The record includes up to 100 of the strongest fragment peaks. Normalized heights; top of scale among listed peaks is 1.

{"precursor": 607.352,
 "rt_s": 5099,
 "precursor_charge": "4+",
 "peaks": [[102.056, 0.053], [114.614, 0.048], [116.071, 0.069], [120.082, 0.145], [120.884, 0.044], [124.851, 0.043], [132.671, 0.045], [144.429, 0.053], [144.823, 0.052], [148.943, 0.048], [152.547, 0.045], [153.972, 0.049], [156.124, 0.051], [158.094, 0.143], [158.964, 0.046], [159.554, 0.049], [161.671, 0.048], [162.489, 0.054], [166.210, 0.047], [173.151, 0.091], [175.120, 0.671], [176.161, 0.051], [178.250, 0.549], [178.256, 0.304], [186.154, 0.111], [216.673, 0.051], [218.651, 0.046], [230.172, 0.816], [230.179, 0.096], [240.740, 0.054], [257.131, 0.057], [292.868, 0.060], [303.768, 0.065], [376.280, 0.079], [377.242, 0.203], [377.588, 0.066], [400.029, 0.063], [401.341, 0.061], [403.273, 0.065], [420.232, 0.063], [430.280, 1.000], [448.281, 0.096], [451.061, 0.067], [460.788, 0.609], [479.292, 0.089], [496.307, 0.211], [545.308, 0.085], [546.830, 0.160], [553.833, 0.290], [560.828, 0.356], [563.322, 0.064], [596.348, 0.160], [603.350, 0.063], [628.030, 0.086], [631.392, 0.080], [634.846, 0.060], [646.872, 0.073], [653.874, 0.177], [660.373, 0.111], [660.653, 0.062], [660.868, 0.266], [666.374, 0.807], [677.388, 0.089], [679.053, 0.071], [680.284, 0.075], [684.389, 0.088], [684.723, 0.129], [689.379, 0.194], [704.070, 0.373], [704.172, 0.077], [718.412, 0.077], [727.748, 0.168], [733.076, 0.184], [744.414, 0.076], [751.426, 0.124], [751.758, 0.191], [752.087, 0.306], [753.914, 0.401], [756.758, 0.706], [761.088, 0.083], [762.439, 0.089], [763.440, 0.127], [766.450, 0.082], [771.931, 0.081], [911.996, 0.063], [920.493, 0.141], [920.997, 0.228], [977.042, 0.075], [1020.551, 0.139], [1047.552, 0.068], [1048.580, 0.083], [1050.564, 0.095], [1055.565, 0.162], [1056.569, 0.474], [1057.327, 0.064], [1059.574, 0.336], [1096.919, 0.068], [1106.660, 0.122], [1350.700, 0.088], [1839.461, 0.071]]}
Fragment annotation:
175.120	y1
430.280	y4
545.308	y5
1106.660	y8
553.833	y8++
653.874	y10++
753.914	y12++
660.373	y14+++
377.242	b1
448.281	b2
403.273	b3++
460.788	b4++
496.307	b5++
560.828	b6++
596.348	b7++
660.868	b8++
689.379	b9++
628.030	b11+++
666.374	b12+++
704.070	b13+++
727.748	b14+++
751.426	b15+++
158.094	y1-NH3
677.388	internal GFK[TMT6plex]D
102.056	Imm-E
120.082	Imm-F
230.172	whole tag
751.758	b15+++ iso1
752.087	b15+++ iso2
Suggested sequence: [TMT6plex]-FAK[TMT6plex]DAEAEGFK[TMT6plex]DLAAR - 0.99
PTMs: a TMT 6/10/11-plex tag on the N-terminus, a TMT 6/10/11-plex tag on K3 and a TMT 6/10/11-plex tag on K11
Formula: C101[13C]12H179N24[15N]3O31
Theoretical neutral mass: 2425.3574 Da
Explained intensity: 53%
Source protein: Rubrerythrin (Dhaf_2235, B8FSQ7)
Taxon: Desulfitobacterium hafniense
Order not shown by the fragments: F10-K11

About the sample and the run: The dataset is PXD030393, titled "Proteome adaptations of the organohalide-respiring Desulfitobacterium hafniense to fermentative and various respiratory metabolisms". Material from Desulfitobacterium hafniense DCB-2 was analysed. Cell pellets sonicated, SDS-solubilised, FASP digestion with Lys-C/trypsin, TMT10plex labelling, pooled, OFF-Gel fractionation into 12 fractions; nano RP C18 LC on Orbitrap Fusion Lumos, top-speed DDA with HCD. Experimental condition: strain: DCB-2; material: cells; extract: OFF-Gel peptide fraction; fraction: 03. Proteins were subjected to digestion with trypsin. Note that the data were acquired on Orbitrap Fusion Lumos with HCD fragmentation.